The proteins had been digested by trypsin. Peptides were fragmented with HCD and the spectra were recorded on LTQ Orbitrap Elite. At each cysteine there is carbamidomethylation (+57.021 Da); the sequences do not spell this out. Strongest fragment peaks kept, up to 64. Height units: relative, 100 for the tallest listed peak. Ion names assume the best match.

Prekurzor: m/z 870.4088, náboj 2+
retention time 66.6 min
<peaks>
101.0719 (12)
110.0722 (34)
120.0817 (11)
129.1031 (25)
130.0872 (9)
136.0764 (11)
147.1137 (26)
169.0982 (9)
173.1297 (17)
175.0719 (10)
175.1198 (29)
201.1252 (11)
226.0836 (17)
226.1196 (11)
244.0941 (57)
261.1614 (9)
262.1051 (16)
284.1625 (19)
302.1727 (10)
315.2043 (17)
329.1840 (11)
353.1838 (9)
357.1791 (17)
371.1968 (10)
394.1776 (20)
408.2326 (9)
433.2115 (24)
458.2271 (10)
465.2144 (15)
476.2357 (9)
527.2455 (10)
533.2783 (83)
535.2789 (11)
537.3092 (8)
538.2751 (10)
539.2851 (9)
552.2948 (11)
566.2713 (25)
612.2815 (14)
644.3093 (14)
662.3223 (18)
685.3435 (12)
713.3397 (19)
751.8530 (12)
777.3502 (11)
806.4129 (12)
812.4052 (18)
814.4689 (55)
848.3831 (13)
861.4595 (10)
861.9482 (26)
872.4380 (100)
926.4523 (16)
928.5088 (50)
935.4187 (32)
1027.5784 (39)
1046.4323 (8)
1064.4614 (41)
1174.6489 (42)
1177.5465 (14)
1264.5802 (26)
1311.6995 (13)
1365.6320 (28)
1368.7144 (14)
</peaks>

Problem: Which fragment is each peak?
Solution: y1-H2O (129.1031), y1-NH3 (130.0872), y1 (147.1137), b2 (175.0719), b3-H2O (244.0941), b3 (262.1051), internal SIT-H2O (284.1625), internal SIT (302.1727), b4-H2O (357.1791), b5-H2O (458.2271), b5 (476.2357), y5 (533.2783), y6-H2O (644.3093), y6 (662.3223), y7 (777.3502), y8 (848.3831), y9 (935.4187), y10 (1064.4614), y11 (1177.5465), y12 (1264.5802), y13 (1365.6320)

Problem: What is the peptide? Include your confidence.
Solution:
- SSSITSIESADEPGTMK | confident
Probably co-isolated: KNEGHFVNPGQIIMR, charge 2, m/z 870.46; its peaks: y1 (175.1198), b5 (566.2713), b6 (713.3397), b7 (812.4052), y7 (814.4689), b8 (926.4523), y8 (928.5088), y9 (1027.5784), y10 (1174.6489), y11 (1311.6995)